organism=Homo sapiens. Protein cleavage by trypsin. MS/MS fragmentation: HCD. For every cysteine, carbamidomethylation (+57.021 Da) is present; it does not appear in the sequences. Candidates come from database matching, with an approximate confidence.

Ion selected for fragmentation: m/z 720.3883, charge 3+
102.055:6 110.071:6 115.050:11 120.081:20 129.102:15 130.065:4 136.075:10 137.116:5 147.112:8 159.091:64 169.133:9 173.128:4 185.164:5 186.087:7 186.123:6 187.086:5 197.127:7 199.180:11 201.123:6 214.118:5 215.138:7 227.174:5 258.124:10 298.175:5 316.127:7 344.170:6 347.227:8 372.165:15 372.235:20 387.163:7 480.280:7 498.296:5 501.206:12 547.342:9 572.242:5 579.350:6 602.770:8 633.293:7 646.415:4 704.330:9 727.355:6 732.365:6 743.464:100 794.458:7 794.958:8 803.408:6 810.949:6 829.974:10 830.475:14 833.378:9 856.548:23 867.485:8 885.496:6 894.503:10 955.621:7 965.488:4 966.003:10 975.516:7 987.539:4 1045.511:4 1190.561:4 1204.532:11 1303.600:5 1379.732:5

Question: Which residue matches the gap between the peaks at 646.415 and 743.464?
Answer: The separation is 97.049, consistent with proline (P) at residue mass 97.053.

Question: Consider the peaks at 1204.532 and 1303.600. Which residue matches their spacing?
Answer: Observed difference: 99.068. Matching residue: valine (V). Residue mass: 99.068.

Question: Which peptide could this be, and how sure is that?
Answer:
- (+43.01)-AAWEAGKFGNEVIPVTVTVK (confidence 0.99)

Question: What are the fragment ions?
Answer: [(102.055, "immonium E"), (115.050, "b1"), (120.081, "immonium F"), (129.102, "y1-H2O"), (147.112, "y1"), (159.091, "immonium W"), (169.133, "int(PV-CO)"), (173.128, "int(VT-CO)"), (186.087, "b2"), (186.123, "int(GK)"), (197.127, "int(PV)"), (201.123, "int(VT)"), (215.138, "y4-NH3 2+"), (258.124, "int(AW)"), (298.175, "int(PVT)"), (316.127, "int(WE)"), (344.170, "a3"), (347.227, "y3"), (372.165, "b3"), (372.235, "y7 2+"), (387.163, "int(AWE)"), (501.206, "b4"), (547.342, "y5"), (572.242, "b5"), (602.770, "b11 2+"), (646.415, "y6"), (743.464, "y7"), (794.458, "y15 2+"), (794.958, "y15 2+ iso1"), (829.974, "y16 2+"), (830.475, "y16 2+ iso1"), (856.548, "y8"), (885.496, "y17-H2O 2+"), (894.503, "y17 2+"), (955.621, "y9"), (987.539, "y18 2+"), (1204.532, "b11"), (1303.600, "b12")]

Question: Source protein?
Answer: Acetyl-CoA acetyltransferase, mitochondrial (ACAT1, P24752), residues 224 to 243.